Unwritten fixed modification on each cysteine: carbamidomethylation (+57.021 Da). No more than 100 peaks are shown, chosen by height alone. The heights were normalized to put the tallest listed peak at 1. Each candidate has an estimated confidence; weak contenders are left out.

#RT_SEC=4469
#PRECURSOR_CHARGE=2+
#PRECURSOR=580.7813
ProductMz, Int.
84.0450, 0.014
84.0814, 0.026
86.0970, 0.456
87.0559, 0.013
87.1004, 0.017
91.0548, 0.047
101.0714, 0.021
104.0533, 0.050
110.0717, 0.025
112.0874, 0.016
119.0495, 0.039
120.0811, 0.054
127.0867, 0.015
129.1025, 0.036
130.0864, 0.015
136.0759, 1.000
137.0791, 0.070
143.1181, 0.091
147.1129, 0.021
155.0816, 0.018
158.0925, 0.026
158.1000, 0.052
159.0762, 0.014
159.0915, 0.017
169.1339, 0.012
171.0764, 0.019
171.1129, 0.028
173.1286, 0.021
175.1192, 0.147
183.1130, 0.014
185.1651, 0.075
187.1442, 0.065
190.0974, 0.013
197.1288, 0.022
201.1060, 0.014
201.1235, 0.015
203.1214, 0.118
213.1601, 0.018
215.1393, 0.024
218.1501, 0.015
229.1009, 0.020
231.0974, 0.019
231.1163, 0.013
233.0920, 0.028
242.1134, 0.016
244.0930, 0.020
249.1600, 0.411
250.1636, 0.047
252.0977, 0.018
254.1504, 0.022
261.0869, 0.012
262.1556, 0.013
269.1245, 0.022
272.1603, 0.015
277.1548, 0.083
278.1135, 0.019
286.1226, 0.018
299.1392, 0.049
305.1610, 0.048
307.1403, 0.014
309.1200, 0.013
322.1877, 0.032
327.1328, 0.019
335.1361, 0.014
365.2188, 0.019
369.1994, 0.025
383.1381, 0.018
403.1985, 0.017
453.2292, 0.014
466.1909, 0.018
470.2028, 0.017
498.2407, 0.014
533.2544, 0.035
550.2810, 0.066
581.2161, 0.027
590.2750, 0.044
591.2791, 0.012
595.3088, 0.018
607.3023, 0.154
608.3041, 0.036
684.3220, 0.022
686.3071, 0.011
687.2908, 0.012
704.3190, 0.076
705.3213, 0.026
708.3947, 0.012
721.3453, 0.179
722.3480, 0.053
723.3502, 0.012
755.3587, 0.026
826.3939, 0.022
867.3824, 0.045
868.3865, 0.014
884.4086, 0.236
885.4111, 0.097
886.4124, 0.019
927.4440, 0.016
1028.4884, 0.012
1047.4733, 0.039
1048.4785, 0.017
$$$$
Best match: LYYNGPMFR, 99%
Molecular formula: C55H77N13O13S
Calculated monoisotopic mass: 1159.5485 Da
Precursor mass error: -0.3 ppm
Bonds covered: 8 of 8
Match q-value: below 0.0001
Order not shown by the fragments: none
Fragment matches: 175.12 (y1), 322.19 (y2), 453.23 (y3), 550.28 (y4), 607.30 (y5), 721.35 (y6), 884.41 (y7), 1047.47 (y8), 277.15 (b2), 158.09 (y1-NH3), 305.16 (y2-NH3), 533.25 (y4-NH3), 590.28 (y5-NH3), 704.32 (y6-NH3), 867.38 (y7-NH3), 249.16 (a2), 127.09 (internal GP-CO), 155.08 (internal GP), 201.11 (internal PM-CO), 229.10 (internal PM), 269.12 (internal NGP), 278.11 (internal YN), 286.12 (internal GPM), 299.14 (internal YY-CO), 327.13 (internal YY), 335.14 (internal YNG), 86.10 (L/I immonium), 87.06 (N immonium), 104.05 (M immonium), 112.09 (R-NH3 immonium), 120.08 (F immonium), 136.08 (Y immonium), 87.10 (L/I immonium isotope), 137.08 (Y immonium isotope), 250.16 (a2 isotope), 591.28 (y5-NH3 isotope), 608.30 (y5 isotope), 705.32 (y6-NH3 isotope), 722.35 (y6 isotope), 723.35 (y6 2nd isotope), 868.39 (y7-NH3 isotope), 885.41 (y7 isotope), 886.41 (y7 2nd isotope), 1048.48 (y8 isotope)
Likely interfering peptide: GITITSAATTAAWEGHR (3+, m/z 581.63): 171.11 (b2), 272.16 (b3), 369.20 (y3), 498.24 (y4), 684.32 (y5), 755.36 (y6), 826.39 (y7), 927.44 (y8), 1028.49 (y9)

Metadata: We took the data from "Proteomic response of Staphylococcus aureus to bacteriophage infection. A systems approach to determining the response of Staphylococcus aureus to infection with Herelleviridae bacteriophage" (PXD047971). Organism: Staphylococcus aureus. Conditions of this sample: strain: SA191REV (sequence type 239); material: cells; medium: LB. The digesting enzyme was trypsin. Spectra from Q Exactive HF.